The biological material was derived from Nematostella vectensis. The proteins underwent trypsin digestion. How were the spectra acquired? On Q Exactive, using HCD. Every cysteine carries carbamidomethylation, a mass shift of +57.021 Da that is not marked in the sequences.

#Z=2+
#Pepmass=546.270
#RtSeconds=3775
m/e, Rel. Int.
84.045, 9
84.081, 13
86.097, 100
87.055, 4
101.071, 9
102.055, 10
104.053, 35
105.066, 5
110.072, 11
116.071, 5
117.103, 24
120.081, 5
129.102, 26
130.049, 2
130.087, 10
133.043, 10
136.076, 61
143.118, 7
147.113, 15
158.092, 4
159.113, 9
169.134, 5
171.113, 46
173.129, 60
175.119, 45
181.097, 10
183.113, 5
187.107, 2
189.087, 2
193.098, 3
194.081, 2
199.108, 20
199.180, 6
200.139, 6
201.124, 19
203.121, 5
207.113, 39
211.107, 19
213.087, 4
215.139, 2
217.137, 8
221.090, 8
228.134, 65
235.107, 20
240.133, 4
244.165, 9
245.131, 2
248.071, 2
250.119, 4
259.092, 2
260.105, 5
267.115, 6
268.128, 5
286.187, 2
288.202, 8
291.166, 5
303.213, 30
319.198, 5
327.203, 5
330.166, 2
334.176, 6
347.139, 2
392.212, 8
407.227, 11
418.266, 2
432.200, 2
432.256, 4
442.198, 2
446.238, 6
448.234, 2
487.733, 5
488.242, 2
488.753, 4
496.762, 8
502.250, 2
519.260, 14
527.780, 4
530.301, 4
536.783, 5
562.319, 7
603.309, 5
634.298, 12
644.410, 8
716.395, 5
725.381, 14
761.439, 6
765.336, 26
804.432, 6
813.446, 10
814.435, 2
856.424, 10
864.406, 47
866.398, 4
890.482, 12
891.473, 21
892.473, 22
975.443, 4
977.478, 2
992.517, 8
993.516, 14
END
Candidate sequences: {"VQVMDACLR": "99%"}
Explained intensity: 34% | Bond coverage: 6 of 8 | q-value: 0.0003 | Taxon: Nematostella vectensis | Residues whose order the peaks leave open: V1-Q2, D5-A6
Fragment ions: 175.119 (y1 +R); 288.202 (y2 +L); 448.234 (y3 +C); 634.298 (y5 +DA); 765.336 (y6 +M); 864.406 (y7 +V); 228.134 (b2 +VQ); 327.203 (b3 +V); 158.092 (y1-NH3); 975.443 (y8-NH3); 487.733 (y8-H2O 2+); 211.107 (b2-NH3); 200.139 (a2); 84.045 (immonium Q-NH3); 86.097 (immonium L/I); 101.071 (immonium Q); 104.053 (immonium M); 133.043 (immonium C(cam))